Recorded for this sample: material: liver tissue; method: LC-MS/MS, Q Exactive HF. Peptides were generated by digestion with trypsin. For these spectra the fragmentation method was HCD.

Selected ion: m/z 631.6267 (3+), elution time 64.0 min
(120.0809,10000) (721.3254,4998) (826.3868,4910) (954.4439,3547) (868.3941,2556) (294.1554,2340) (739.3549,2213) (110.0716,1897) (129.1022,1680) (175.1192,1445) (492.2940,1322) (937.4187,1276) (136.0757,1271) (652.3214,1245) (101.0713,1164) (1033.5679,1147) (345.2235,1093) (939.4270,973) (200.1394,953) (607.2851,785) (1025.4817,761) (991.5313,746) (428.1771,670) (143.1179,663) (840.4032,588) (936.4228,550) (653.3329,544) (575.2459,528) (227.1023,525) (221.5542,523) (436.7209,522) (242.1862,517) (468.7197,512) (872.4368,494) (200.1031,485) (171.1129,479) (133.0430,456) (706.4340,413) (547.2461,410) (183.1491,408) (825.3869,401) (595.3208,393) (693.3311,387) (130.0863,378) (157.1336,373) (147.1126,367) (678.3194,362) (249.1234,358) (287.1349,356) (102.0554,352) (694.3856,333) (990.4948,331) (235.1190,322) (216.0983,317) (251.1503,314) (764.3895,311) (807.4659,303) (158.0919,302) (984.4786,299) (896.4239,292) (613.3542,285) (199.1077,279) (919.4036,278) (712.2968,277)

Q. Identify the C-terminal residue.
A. R, arginine.

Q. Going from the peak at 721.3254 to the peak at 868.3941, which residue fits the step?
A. The peaks are 147.0687 apart, matching phenylalanine (F) with residue mass 147.0684.

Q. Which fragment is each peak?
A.
| m/z | ion |
|---|---|
| 120.0809 | imm(F) |
| 721.3254 | b6 |
| 826.3868 | y7 |
| 954.4439 | y8 |
| 868.3941 | b7 |
| 294.1554 | b2 |
| 739.3549 | y6 |
| 110.0716 | imm(H) |
| 129.1022 | a1 |
| 175.1192 | y1 |
| 492.2940 | y4 |
| 937.4187 | y8-NH3 |
| 652.3214 | y5 |
| 101.0713 | imm(Q) |
| 345.2235 | y3 |
| 939.4270 | b8 |
| 607.2851 | b5 |
| 1025.4817 | y9 |
| 428.1771 | PTDN internal |
| 143.1179 | GL-CO internal |
| 840.4032 | a7 |
| 575.2459 | PTDNF internal |
| 468.7197 | y8-H2O++ |
| 200.1031 | AQ internal |
| 171.1129 | GL internal |
| 133.0430 | imm(C(cam)) |
| 693.3311 | a6 |
| 287.1349 | AQS internal |
| 235.1190 | HP internal |
| 216.0983 | QS internal |
| 158.0919 | y1-NH3 |
| 199.1077 | PT internal |

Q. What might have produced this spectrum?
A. (carb)-LHPTDNFAQSSC(cam)FGLR
Match confidence: 99%

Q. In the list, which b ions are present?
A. b2, b5, b6, b7 and b8.